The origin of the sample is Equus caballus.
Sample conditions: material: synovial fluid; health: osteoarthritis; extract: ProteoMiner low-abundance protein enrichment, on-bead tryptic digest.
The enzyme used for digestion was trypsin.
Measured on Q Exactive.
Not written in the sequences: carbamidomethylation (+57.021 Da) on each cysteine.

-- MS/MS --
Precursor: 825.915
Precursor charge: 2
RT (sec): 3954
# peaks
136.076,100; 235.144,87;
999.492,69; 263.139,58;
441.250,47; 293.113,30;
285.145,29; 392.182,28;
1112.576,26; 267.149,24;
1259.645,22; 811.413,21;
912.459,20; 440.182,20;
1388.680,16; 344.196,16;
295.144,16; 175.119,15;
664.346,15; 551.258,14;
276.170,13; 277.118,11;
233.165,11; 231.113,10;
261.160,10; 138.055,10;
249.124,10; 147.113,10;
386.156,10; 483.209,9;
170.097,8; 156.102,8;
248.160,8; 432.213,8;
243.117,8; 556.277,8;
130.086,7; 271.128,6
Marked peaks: 175.119 is y1 | 551.258 is y5 | 664.346 is y6 | 811.413 is y7 | 912.459 is y8 | 999.492 is y9 | 1112.576 is y10 | 1259.645 is y11 | 1388.680 is y12 | 263.139 is b2 | 392.182 is b3 | 235.144 is a2 | 231.113 is internal TF-H2O | 233.165 is internal FL-CO | 249.124 is internal TF | 261.160 is internal FL | 277.118 is internal EF | 293.113 is internal YE | 440.182 is internal YEF | 136.076 is immonium Y
First choice: VYEFLSTFITSGMR
Assignment confidence: firm
Close rivals: none
Modifications: none; Molecular formula: C76H115N17O22S; Monoisotopic mass: 1649.8123 Da; Intensity explained: 71%; Backbone bonds with an ion: 9 of 13; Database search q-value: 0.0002; Protein: Phospholipid transfer protein (PLTP, F7CR03); Residues: 215-228; Precursor neutral mass: 1649.815 Da